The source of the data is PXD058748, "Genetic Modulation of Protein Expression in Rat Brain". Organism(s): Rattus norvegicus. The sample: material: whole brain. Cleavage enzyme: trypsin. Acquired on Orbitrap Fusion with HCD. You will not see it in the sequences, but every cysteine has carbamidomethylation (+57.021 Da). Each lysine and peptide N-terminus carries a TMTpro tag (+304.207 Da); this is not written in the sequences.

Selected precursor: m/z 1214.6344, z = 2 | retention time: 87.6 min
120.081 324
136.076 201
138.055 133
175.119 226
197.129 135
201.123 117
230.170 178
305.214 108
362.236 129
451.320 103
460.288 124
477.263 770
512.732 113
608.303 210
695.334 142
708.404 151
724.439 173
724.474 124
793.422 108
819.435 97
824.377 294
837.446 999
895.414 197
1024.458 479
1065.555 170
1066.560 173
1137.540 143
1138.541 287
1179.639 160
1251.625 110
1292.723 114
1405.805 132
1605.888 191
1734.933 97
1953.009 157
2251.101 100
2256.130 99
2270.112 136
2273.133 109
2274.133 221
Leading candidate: GDMSEAELLILDEFTTLAR
Posterior probability: 0.99
PTMs: only the fixed ones; Formula: C100[13C]7H175N23[15N]2O36S; Monoisotopic mass: 2427.2528 Da; Precursor mass error: +0.6 ppm; Bond coverage: 13 of 18; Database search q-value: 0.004; Taxon: Rattus norvegicus; Observed mass: 2427.254 Da; Order taken from the database: L11-D12, F14-T15, T16-A18
Explained peaks: y1 (175.119), y4 (460.288), y6 (708.404), y7 (837.446), y9 (1065.555), b1 (362.236), b2 (477.263), b3 (608.303), b4 (695.334), b5 (824.377), b6 (895.414), b7 (1024.458), b8 (1137.540), y7-H2O (819.435), imm F (120.081), whole tag (305.214), y9 isotope (1066.560)